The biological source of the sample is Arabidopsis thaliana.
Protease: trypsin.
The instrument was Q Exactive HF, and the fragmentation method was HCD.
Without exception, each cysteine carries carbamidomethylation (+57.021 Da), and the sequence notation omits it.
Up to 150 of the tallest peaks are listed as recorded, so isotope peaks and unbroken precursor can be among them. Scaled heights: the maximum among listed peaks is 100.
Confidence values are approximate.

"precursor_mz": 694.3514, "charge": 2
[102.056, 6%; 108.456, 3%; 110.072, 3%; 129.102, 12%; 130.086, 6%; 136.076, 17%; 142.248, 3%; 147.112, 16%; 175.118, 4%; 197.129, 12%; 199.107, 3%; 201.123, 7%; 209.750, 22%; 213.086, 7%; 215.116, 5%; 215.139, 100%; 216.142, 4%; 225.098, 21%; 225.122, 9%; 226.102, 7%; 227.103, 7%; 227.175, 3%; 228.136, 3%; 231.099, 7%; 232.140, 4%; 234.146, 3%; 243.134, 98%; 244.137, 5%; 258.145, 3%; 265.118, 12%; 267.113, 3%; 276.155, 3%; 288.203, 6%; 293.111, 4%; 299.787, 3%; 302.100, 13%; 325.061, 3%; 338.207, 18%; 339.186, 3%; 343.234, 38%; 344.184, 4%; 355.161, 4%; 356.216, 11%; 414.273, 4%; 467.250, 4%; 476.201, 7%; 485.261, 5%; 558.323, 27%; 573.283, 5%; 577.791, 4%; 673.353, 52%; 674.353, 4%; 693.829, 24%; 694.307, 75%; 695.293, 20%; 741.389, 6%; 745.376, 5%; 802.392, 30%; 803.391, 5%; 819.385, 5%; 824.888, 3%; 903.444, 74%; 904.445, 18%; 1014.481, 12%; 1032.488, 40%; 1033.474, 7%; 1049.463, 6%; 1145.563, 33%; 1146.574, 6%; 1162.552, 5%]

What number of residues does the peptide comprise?
13 amino acid residues.

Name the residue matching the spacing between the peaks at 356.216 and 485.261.
gap=129.045; residue=glutamate (E); residue mass=129.043

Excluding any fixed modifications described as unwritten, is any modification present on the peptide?
Yes. Present: deamidation on N7.

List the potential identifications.
EILETEN[+0.9840]GSAPVK (high, 99%)

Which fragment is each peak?
147.112 -> y1+; 343.234 -> y3+; 414.273 -> y4+; 558.323 -> y6+; 673.353 -> y7+; 802.392 -> y8+; 903.444 -> y9+; 1032.488 -> y10+; 1145.563 -> y11+; 573.283 -> y11++; 243.134 -> b2+; 356.216 -> b3+; 485.261 -> b4+; 129.102 -> y1-H2O+; 130.086 -> y1-NH3+; 1014.481 -> y10-H2O+; 225.122 -> b2-H2O+; 338.207 -> b3-H2O+; 467.250 -> b4-H2O+; 102.056 -> a1+; 215.139 -> a2+; 197.129 -> int. PV; 213.086 -> int. ET-H2O; 227.175 -> int. IL; 231.099 -> int. ET; 302.100 -> int. EN[+0.9840]G; 344.184 -> int. LET; 216.142 -> a2+ isotope; 244.137 -> b2+ isotope; 674.353 -> y7+ isotope; 803.391 -> y8+ isotope; 904.445 -> y9+ isotope; 1146.574 -> y11+ isotope